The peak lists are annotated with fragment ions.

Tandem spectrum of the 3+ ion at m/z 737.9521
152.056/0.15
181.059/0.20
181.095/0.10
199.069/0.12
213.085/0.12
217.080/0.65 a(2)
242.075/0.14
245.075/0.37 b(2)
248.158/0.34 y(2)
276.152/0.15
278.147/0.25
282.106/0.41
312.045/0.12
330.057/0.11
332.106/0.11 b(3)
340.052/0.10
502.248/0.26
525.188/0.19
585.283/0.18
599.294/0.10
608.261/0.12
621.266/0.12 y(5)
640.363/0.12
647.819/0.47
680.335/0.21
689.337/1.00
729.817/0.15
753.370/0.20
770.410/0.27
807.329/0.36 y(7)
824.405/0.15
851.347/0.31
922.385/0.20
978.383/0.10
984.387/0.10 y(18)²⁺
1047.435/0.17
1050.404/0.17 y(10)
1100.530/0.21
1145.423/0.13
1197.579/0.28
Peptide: DESEDAKEEEGGEGEEEDTK - 90%
Modified residues: none
Calculated monoisotopic mass: 2210.8459 Da
Share of listed intensity explained: 25%
Taxon: Rattus norvegicus
Precursor neutral mass: 2210.834 Da

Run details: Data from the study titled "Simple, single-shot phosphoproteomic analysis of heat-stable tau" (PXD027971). Species listed for the study: Macaca mulatta and Rattus norvegicus. The protease used was trypsin. Instrument used: Q Exactive.